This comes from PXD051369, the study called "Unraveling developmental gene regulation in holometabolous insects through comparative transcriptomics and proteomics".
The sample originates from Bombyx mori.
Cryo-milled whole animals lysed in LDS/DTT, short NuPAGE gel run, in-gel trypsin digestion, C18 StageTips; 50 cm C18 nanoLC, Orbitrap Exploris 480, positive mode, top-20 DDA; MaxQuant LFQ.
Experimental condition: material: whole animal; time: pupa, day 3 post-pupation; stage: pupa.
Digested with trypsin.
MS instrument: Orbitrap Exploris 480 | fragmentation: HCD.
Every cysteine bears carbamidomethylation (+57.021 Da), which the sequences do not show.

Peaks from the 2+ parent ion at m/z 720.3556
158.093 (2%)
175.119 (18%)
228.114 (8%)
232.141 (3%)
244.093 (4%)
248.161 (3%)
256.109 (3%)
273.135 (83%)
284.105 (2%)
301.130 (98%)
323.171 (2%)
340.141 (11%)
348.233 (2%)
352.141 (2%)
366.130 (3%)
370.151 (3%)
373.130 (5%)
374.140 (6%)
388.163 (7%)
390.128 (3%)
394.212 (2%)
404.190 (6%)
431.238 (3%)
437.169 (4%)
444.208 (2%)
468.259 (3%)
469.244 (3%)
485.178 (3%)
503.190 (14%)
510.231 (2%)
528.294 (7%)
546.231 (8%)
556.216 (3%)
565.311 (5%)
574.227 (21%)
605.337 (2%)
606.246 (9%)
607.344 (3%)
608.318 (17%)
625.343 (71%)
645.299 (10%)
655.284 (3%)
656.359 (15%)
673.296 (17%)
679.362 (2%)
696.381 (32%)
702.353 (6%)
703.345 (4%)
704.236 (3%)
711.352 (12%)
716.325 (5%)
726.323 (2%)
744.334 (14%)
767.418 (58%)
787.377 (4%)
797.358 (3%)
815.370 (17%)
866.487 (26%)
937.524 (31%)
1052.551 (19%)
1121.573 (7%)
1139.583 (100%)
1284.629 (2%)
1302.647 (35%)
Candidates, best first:
  HYSDAVAAPPGAAGR (prob. 99%)
Modified residues: none
Precursor mass error: +0.9 ppm
Taxon: Bombyx mori
Observed mass: 1438.697 Da
Residues the ladder does not order: G11-A13
Matched peaks:
158.093 (2%) y1-NH3
175.119 (18%) y1
228.114 (8%) ?
232.141 (3%) y2
244.093 (4%) ?
248.161 (3%) ?
256.109 (3%) ?
273.135 (83%) a2
284.105 (2%) ?
301.130 (98%) b2
323.171 (2%) APPG internal
340.141 (11%) ?
348.233 (2%) ?
352.141 (2%) ?
366.130 (3%) YSD internal
370.151 (3%) b3-H2O
373.130 (5%) ?
374.140 (6%) ?
388.163 (7%) b3
390.128 (3%) ?
394.212 (2%) PPGAA internal
404.190 (6%) ?
431.238 (3%) y5
437.169 (4%) YSDA internal
444.208 (2%) ?
468.259 (3%) ?
469.244 (3%) ?
485.178 (3%) b4-H2O
503.190 (14%) b4
510.231 (2%) ?
528.294 (7%) y6
546.231 (8%) a5
556.216 (3%) b5-H2O
565.311 (5%) ?
574.227 (21%) b5
605.337 (2%) ?
606.246 (9%) ?
607.344 (3%) ?
608.318 (17%) y7-NH3
625.343 (71%) y7
645.299 (10%) a6
655.284 (3%) b6-H2O
656.359 (15%) ?
673.296 (17%) b6
679.362 (2%) ?
696.381 (32%) y8
702.353 (6%) ?
703.345 (4%) ?
704.236 (3%) ?
711.352 (12%) precursor-H2O²⁺
716.325 (5%) ?
726.323 (2%) b7-H2O
744.334 (14%) b7
767.418 (58%) y9
787.377 (4%) a8
797.358 (3%) b8-H2O
815.370 (17%) b8
866.487 (26%) y10
937.524 (31%) y11
1052.551 (19%) y12
1121.573 (7%) y13-H2O
1139.583 (100%) y13
1284.629 (2%) y14-H2O
1302.647 (35%) y14